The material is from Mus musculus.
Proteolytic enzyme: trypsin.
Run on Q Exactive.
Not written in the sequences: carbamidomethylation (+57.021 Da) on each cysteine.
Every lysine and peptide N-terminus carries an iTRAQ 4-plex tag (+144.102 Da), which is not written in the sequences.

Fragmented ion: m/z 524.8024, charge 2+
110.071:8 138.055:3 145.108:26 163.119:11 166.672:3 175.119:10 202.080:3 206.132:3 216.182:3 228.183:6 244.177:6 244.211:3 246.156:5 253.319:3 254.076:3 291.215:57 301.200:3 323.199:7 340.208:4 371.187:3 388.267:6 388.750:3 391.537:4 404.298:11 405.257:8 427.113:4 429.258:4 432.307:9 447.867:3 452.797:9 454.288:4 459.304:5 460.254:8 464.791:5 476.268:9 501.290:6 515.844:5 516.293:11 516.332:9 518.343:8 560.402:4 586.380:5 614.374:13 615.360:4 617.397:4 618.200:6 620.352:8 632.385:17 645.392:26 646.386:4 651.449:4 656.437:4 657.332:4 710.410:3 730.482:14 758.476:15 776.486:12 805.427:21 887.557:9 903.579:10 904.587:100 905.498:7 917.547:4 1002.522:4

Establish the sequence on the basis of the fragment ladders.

The precursor ion (m/z 524.8024, charge 2+) has a neutral mass of 1047.590 Da.

y series (read from the C-terminus; start 19.018, water plus a proton):
y1 291.215: +272.197 = K(+144.10)
y2 405.257: +114.042 = N
y4 620.352: +215.095 = maybe N + T, or Q + S; order not shown
y6 805.427: +185.075 = maybe A + N, or G + Q; order not shown
Mass difference, last y ion to MH+: 243.17 = V with the terminal +144.10

Start at 1.007 (a proton) and follow the b series from the N-terminus:
b1 244.177: +243.170 = V with the terminal +144.10
b2 301.200: +57.023 = G
b3 429.258: +128.058 = Q
b4 516.293: +87.035 = S
Going from the last b ion to the whole peptide (MH+ minus water): 514.29 = a gap, not read here

The complement of y 405.257 lies 128.05 from b 516.293: Q

VGQSQNK is the matched peptide, and its calculated mass is 1047.592 Da.

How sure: firm
What each peak is:
mz,ion
145.108,tag ion
216.182,a1
244.177,b1
291.215,y1
301.200,b2
405.257,y2
429.258,b3
516.293,b4
620.352,y4
805.427,y6